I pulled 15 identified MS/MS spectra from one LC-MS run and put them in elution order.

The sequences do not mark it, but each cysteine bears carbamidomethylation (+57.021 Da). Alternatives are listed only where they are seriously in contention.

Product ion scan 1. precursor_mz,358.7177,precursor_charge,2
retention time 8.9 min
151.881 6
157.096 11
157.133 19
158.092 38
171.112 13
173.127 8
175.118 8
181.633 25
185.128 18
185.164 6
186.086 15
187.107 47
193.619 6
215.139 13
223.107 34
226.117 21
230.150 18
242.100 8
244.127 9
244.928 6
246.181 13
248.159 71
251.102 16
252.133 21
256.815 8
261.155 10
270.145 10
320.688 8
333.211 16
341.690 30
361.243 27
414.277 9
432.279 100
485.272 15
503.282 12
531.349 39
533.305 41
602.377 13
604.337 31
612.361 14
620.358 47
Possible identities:
1. NAVALTK | 99%
PTMs: none
Intensity explained: 35%
Fragment annotation: 158.092 a2+, 186.086 b2+, 230.150 y2-H2O+, 248.159 y2+, 361.243 y3+, 432.279 y4+, 531.349 y5+

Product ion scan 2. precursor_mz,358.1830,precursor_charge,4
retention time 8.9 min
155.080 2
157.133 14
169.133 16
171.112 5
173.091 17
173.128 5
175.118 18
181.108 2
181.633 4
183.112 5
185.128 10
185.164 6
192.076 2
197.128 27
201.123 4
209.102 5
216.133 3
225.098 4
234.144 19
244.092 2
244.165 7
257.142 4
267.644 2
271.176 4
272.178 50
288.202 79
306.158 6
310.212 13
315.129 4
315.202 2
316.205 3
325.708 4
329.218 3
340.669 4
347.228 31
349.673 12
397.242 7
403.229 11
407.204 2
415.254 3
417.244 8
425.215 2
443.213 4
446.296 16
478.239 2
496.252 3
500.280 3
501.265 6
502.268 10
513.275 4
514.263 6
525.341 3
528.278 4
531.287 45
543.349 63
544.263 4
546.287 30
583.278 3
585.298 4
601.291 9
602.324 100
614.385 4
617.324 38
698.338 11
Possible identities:
1. AHSISHVPGTHMR | 90%
PTMs: none
Intensity explained: 10%
Fragment annotation: 175.118 y1+, 181.108 a2+, 209.102 b2+, 306.158 y2+, 340.669 y6-H2O++, 349.673 y6++, 443.213 y3+, 478.239 b5-H2O+, 496.252 b5+, 544.263 y4+, 583.278 y5-H2O+, 601.291 y5+, 698.338 y6+
Apparently also in the isolation window: TAPVISK, charge 2, m/z 358.22; its peaks: 173.091 b2+, 234.144 y2+, 347.228 y3+, 446.296 y4+, 543.349 y5+, 614.385 y6+

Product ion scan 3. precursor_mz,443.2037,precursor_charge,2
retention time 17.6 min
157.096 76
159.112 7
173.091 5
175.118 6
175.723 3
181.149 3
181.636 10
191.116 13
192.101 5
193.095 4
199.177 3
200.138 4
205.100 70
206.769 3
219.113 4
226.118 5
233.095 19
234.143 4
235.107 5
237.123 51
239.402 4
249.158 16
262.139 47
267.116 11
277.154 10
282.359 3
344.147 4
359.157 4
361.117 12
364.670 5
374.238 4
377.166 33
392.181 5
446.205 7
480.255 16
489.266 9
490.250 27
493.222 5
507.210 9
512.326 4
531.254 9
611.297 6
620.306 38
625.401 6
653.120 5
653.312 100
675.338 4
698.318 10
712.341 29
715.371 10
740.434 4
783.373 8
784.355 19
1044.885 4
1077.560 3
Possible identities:
1. TMYLDDK | 99%
PTMs: none
Intensity explained: 46%
Fragment annotation: 205.100 a2+, 233.095 b2+, 249.158 int(YL-CO), 262.139 y2+, 277.154 int(YL), 344.147 int(LDD), 359.157 y3-H2O+, 377.166 y3+, 392.181 int(YLD), 490.250 y4+, 507.210 int(YLDD), 653.312 y5+, 784.355 y6+

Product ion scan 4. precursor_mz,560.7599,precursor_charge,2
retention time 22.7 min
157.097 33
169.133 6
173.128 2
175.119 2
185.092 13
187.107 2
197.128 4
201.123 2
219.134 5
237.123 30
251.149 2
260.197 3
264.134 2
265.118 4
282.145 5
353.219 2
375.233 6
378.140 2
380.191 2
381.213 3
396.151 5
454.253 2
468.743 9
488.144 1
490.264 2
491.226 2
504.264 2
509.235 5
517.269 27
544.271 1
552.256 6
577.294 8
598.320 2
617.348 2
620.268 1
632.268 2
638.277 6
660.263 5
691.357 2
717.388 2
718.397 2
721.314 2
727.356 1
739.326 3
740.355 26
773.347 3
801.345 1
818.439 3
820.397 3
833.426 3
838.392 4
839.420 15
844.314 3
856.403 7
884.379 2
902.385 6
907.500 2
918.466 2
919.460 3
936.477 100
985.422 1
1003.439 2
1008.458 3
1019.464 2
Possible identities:
1. TYEEHIETV | 99%
PTMs: none
Intensity explained: 20%
Fragment annotation: 201.123 y2-H2O+, 219.134 y2+, 237.123 a2+, 265.118 b2+, 552.256 p-NH3++, 598.320 y5+, 632.268 a5+, 660.263 b5+, 727.356 y6+, 773.347 b6+, 838.392 y7-H2O+, 856.403 y7+, 884.379 b7-H2O+, 902.385 b7+, 985.422 b8-H2O+, 1003.439 b8+, 1019.464 y8+

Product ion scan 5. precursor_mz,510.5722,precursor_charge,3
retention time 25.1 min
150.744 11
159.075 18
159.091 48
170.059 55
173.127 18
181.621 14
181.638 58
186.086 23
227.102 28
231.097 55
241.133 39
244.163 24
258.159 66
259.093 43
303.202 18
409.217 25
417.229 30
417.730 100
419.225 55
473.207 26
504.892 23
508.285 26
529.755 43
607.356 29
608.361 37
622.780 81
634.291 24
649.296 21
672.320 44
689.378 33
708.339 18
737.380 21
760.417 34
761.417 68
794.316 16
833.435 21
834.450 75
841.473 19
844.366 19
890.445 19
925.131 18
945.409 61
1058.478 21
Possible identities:
1. WVGEITDHCEGVK | 99%
PTMs: only the fixed ones
Intensity explained: 30%
Fragment annotation: 159.091 Imm-W, 258.159 a2+, 303.202 y3+, 473.207 y8++, 504.892 p-NH3+++, 529.755 y9++, 622.780 y11++, 672.320 y12++, 844.366 y7+, 945.409 y8+, 1058.478 y9+

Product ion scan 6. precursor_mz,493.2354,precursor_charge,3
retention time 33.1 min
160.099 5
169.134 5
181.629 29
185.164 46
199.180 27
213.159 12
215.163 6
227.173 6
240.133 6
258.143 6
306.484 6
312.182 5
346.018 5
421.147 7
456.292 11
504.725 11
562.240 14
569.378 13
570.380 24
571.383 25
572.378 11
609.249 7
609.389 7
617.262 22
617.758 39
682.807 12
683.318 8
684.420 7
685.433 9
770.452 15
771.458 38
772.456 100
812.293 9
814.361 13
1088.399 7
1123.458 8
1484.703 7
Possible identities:
1. LLQDGHFDEFEK | 90%
PTMs: none
Intensity explained: 27%
Fragment annotation: 199.180 a2+, 227.173 b2+, 258.143 y2-H2O+, 504.725 y8++, 562.240 y9++, 617.262 y10-H2O++, 617.758 y10-NH3++, 682.807 y11++, 814.361 y6+, 1123.458 y9+

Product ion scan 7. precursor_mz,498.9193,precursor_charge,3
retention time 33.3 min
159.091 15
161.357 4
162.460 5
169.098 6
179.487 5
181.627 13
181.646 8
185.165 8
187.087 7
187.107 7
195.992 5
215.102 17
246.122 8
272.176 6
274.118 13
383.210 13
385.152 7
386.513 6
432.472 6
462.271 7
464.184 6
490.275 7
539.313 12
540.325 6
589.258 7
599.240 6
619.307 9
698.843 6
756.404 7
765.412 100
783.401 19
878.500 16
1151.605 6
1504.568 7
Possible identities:
1. VDESWLPETYKK | 90%
PTMs: none
Intensity explained: 59%
Fragment annotation: 159.091 Imm-W, 187.107 a2+, 215.102 b2+, 246.122 int(SW-CO), 274.118 int(SW), 383.210 y6++, 539.313 y4+, 599.240 b5-H2O+, 619.307 int(PETYK), 765.412 y6+, 878.500 y7+, 1151.605 y9+

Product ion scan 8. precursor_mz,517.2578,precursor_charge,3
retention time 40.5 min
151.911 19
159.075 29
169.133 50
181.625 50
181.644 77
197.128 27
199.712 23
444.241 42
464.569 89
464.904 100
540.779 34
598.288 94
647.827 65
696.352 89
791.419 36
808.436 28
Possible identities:
1. SAPVDSWDREFLK | 90%
PTMs: none
Intensity explained: 59%
Fragment annotation: 159.075 b2+, 464.569 y11+++, 464.904 y11+++ iso1, 540.779 y8++, 598.288 y9++, 647.827 y10++, 696.352 y11++

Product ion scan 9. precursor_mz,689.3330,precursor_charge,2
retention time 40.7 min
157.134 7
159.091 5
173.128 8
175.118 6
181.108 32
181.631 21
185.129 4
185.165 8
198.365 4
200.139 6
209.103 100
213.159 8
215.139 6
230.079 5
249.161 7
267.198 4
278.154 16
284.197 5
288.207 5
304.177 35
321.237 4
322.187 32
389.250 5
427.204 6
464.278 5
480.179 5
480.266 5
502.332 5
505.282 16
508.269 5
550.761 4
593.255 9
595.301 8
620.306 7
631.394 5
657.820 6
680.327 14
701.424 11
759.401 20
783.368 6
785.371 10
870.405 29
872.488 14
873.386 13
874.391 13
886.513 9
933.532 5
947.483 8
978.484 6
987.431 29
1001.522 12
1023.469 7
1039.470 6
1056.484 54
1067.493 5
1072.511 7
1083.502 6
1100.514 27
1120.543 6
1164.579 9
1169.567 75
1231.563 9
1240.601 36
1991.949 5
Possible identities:
1. HALWSYDNLMK | 99%
PTMs: none
Intensity explained: 68%
Fragment annotation: 157.134 int(AL-CO), 159.091 Imm-W, 181.108 a2+, 185.129 int(AL), 209.103 b2+, 230.079 int(DN), 278.154 y2+, 304.177 b3-H2O+, 322.187 b3+, 505.282 y4+, 508.269 b4+, 550.761 b9++, 595.301 b5+, 620.306 y5+, 680.327 p-H2O++, 783.368 y6+, 870.405 y7+, 873.386 b7+, 874.391 b7+ iso1, 987.431 b8+, 1056.484 y8+, 1083.502 b9-NH3+, 1100.514 b9+, 1169.567 y9+, 1231.563 b10+, 1240.601 y10+

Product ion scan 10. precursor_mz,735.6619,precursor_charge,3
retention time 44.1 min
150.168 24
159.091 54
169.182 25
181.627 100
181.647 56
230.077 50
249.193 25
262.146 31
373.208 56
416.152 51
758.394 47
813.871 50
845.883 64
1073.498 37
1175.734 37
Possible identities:
1. DNWVIEIM(ox)DQRGDEDPEK | 90%
PTMs: oxidation on M8
Intensity explained: 44%
Fragment annotation: 159.091 Imm-W, 230.077 b2+, 373.208 y3+, 416.152 b3+, 845.883 y14++, 1073.498 y9+

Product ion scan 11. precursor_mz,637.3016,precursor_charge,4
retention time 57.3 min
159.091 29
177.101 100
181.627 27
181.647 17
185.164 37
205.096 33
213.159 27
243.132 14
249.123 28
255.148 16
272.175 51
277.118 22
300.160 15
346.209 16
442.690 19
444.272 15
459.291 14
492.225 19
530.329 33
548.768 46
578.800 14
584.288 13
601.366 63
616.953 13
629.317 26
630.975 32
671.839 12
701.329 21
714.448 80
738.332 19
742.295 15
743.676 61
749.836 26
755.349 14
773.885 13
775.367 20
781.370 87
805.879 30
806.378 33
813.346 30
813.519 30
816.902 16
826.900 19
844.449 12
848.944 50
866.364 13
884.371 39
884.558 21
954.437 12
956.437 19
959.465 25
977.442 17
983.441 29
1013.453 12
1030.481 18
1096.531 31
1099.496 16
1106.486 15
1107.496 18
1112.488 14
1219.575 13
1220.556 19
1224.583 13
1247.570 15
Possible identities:
1. GFLTDREYYSAFHDIWNFHK | 90%
PTMs: none
Intensity explained: 26%
Fragment annotation: 159.091 Imm-W, 177.101 a2+, 205.096 b2+, 548.768 y8++, 743.676 y17+++, 781.370 y18+++, 844.449 y6+, 959.465 y7+, 1096.531 y8+, 1106.486 y17-NH3++

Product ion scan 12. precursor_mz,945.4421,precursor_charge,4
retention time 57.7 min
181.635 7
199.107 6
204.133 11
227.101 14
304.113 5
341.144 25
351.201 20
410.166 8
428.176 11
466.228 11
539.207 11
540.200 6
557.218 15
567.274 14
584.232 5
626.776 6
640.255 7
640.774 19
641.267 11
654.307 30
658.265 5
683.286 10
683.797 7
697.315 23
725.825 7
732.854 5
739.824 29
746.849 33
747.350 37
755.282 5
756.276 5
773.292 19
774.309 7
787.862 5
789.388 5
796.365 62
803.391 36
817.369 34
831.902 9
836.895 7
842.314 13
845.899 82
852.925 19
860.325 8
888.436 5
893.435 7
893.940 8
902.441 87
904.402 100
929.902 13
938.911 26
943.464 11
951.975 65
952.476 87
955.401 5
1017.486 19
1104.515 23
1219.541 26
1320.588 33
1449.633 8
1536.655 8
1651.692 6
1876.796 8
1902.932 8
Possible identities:
1. TPHQWEYGDHGGILVLVPENSETDSISYSTDFGK | 98%
PTMs: none
Intensity explained: 73%
Fragment annotation: 199.107 b2+, 204.133 y2+, 227.101 int(PE), 304.113 int(TDS), 341.144 int(PEN), 351.201 y3+, 428.176 int(PENS), 466.228 y4+, 557.218 int(PENSE), 567.274 y5+, 654.307 y6+, 658.265 int(PENSET), 683.286 b12++, 739.824 b13++, 796.365 b14++, 817.369 y7+, 836.895 b15-H2O++, 845.899 b15++, 893.435 b16-H2O++, 893.940 b16-H2O++ iso1, 902.441 b16++, 904.402 y8+, 929.902 y17-H2O++, 938.911 y17++, 943.464 b17-NH3++, 951.975 b17++, 952.476 b17++ iso1, 1017.486 y9+, 1104.515 y10+, 1219.541 y11+, 1320.588 y12+, 1449.633 y13+, 1536.655 y14+, 1876.796 y17+, 1902.932 b17+

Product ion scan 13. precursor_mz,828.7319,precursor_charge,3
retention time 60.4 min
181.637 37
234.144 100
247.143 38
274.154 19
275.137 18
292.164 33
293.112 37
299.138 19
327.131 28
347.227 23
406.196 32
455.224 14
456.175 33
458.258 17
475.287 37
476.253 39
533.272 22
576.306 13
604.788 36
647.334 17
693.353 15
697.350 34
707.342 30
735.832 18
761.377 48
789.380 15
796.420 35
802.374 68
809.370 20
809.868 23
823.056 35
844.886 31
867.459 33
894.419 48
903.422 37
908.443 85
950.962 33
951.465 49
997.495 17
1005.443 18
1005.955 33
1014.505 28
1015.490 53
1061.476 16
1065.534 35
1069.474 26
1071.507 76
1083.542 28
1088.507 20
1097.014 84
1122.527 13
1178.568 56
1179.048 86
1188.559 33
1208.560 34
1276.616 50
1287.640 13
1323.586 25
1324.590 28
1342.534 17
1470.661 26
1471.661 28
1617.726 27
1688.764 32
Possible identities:
1. KYYEIVAFFDHYFNGDQISK | 99%
PTMs: none
Intensity explained: 70%
Fragment annotation: 234.144 y2+, 274.154 b2-H2O+, 275.137 b2-NH3+, 292.164 b2+, 293.112 int(YE), 299.138 int(YY-CO), 327.131 int(YY), 347.227 y3+, 406.196 int(YEI), 455.224 b3+, 456.175 int(YYE), 458.258 y4-NH3+, 475.287 y4+, 604.788 y10++, 647.334 y6+, 697.350 b5+, 707.342 b11++, 735.832 y12++, 761.377 y7+, 796.420 b6+, 809.370 y13++, 809.868 y13++ iso1, 823.056 p-NH3+++, 844.886 y14++, 867.459 b7+, 894.419 y15++, 908.443 y8+, 950.962 y16++, 951.465 y16++ iso1, 997.495 b8-NH3+, 1015.490 y17++, 1069.474 b17++, 1071.507 y9+, 1088.507 y18-NH3++, 1097.014 y18++, 1208.560 y10+, 1276.616 b10+, 1323.586 y11+, 1324.590 y11+ iso1, 1470.661 y12+, 1471.661 y12+ iso1, 1617.726 y13+, 1688.764 y14+

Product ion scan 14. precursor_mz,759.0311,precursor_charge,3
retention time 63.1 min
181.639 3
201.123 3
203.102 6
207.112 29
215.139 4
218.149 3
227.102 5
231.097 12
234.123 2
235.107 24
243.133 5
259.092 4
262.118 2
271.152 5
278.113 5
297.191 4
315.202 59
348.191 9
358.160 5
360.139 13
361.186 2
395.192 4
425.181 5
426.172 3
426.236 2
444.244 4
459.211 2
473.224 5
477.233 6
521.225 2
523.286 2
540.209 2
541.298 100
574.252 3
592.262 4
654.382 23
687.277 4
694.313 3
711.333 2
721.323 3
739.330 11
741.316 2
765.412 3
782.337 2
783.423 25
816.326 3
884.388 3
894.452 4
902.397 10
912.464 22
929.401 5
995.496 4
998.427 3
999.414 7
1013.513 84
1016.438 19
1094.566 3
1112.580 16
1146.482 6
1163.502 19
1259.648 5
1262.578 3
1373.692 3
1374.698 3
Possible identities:
1. AYLEDFYNFVTEEIPEPAK | 99%
PTMs: none
Intensity explained: 96%
Fragment annotation: 201.123 y2-NH3+, 203.102 int(TE-CO), 207.112 a2+, 215.139 int(LE-CO), 218.149 y2+, 227.102 int(PE), 231.097 int(TE), 234.123 int(NF-CO), 235.107 b2+, 243.133 int(LE), 259.092 int(EE), 262.118 int(NF), 271.152 y5++, 278.113 int(YN), 297.191 y3-H2O+, 315.202 y3+, 348.191 b3+, 358.160 int(LED), 360.139 int(TEE), 361.186 int(NFV), 395.192 int(PEPA), 425.181 int(FYN), 426.236 y4-H2O+, 444.244 y4+, 459.211 int(VTEE), 473.224 int(TEEI), 477.233 b4+, 521.225 int(YLED), 523.286 y5-H2O+, 540.209 int(DFYN), 541.298 y5+, 574.252 b5-H2O+, 592.262 b5+, 654.382 y6+, 711.333 a6+, 721.323 b6-H2O+, 739.330 b6+, 765.412 y7-H2O+, 783.423 y7+, 884.388 b7-H2O+, 894.452 y8-H2O+, 902.397 b7+, 912.464 y8+, 995.496 y9-H2O+, 998.427 b8-H2O+, 999.414 b8-NH3+, 1013.513 y9+, 1016.438 b8+, 1094.566 y10-H2O+, 1112.580 y10+, 1146.482 b9-NH3+, 1163.502 b9+, 1259.648 y11+, 1262.578 b10+, 1373.692 y12+, 1374.698 y12+ iso1

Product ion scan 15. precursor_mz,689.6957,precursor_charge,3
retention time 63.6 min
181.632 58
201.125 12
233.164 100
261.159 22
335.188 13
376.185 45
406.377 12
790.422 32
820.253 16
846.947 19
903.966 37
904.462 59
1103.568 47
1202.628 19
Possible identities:
1. FLDLFTQVHELLFESTK | 90%
PTMs: none
Intensity explained: 70%
Fragment annotation: 233.164 a2+, 261.159 b2+, 335.188 y3+, 376.185 b3+, 903.966 y15++, 904.462 y15++ iso1, 1103.568 y9+, 1202.628 y10+

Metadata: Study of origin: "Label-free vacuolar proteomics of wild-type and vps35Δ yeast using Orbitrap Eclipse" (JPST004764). Source organism: Saccharomyces cerevisiae. The sample: strain: BY4741; material: isolated vacuoles; genotype: vps35 deletion; time: stationary phase. The enzyme used for digestion was trypsin. The measurements used Orbitrap Eclipse as the mass spectrometer and HCD for fragmentation.